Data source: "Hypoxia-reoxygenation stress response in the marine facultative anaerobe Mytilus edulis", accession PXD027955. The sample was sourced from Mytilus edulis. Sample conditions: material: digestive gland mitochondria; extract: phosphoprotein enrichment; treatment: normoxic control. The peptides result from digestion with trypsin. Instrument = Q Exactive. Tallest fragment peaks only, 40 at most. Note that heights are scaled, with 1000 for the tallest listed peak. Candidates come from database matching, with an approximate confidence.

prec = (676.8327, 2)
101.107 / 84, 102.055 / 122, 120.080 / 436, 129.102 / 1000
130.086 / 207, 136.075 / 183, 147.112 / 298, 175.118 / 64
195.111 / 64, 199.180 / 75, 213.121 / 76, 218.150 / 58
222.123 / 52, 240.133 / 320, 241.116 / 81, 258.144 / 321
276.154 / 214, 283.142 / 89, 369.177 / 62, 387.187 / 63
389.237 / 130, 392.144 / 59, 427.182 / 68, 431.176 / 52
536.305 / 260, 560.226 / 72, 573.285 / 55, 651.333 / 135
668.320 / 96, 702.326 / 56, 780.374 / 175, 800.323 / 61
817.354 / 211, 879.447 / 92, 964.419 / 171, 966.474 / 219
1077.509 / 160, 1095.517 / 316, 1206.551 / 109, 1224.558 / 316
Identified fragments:
147.11	y1 +K
276.15	y2 +E
389.24	y3 +L
536.31	y4 +F
651.33	y5 +D
780.37	y6 +E
879.45	y7 +V
966.47	y8 +S
1095.52	y9 +E
1224.56	y10 +E
258.14	b2 +KE
387.19	b3 +E
573.29	b5 +SV
702.33	b6 +E
817.35	b7 +D
964.42	b8 +F
1077.51	b9 +L
1206.55	b10 +E
129.10	y1-H2O
130.09	y1-NH3
240.13	b2-H2O
241.12	b2-NH3
369.18	b3-H2O
800.32	b7-NH3
101.11	a1
668.32	p-NH3++
392.14	int. EDF
431.18	int. SVED
102.06	imm(E)
120.08	imm(F)
Top candidate: KEESVEDFLEK
Assignment confidence: 99%
Competing matches: nothing close
Molecular formula: C59H93N13O23; Explained intensity: 88%; Bonds covered: 10 of 10; Taxon: Mytilus edulis; Measured neutral mass: 1351.651 Da